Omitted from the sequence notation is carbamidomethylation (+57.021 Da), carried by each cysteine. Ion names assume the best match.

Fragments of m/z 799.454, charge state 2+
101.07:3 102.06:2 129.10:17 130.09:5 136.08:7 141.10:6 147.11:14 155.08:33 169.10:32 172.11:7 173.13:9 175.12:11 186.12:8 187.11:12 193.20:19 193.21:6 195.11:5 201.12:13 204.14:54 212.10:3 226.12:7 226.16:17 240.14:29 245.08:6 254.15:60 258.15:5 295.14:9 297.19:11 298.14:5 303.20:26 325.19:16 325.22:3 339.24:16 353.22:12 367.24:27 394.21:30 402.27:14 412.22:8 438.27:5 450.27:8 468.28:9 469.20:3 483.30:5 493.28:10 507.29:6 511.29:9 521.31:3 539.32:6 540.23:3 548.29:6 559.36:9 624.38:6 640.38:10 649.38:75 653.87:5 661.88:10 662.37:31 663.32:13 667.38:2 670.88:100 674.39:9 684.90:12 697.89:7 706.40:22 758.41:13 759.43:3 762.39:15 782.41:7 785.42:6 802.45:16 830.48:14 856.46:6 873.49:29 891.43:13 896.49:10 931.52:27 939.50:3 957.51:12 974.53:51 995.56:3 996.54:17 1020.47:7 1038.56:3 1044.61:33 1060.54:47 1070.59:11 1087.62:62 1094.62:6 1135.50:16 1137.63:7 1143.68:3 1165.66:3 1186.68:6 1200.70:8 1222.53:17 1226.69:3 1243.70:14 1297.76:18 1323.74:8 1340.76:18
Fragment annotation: 147.11: y1 +K; 204.14: y2 +G; 303.20: y3 +V; 402.27: y4 +V; 559.36: y5 +R[Deamidated]; 674.39: y6 +D; 802.45: y7 +Q; 873.49: y8 +A; 974.53: y9 +T; 1087.62: y10 +L; 1186.68: y11 +V; 1243.70: y12 +G; 1340.76: y13 +P; 670.88: y13^2; 706.40: y14^2 +A; 187.11: b2 +VS; 258.15: b3 +A; 412.22: b5 +PG; 511.29: b6 +V; 624.38: b7 +L; 697.89: b14^2; 129.10: y1-H2O; 130.09: y1-NH3; 186.12: y2-H2O; 785.42: y7-NH3; 856.46: y8-NH3; 957.51: y9-NH3; 1070.59: y10-NH3; 1226.69: y12-NH3; 1323.74: y13-NH3; 661.88: y13-H2O^2; 662.37: y13-NH3^2; 169.10: b2-H2O; 240.14: b3-H2O; 394.21: b5-H2O; 493.28: b6-H2O; 483.30: a6; 155.08: internal PG; 226.12: internal APG; 254.15: internal PGV; 325.19: internal APGV; 367.24: internal PGVL; 468.28: internal PGVLT; 539.32: internal PGVLTA; 101.07: immonium Q
Candidates:
1. VSAPGVLTAQDR[Deamidated]VVGK | 0.80
2. VSAPGVLTAQ[Deamidated]DRVVGK | 0.20
The site of the modification is ambiguous.
Taxon: Homo sapiens | Neutral mass: 1596.893 Da

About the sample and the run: The sample comes from Homo sapiens. Sample details: material: saliva; clinical group: healthy; fraction: 2. The protein sample was treated with trypsin for digestion. MS/MS fragmentation: HCD.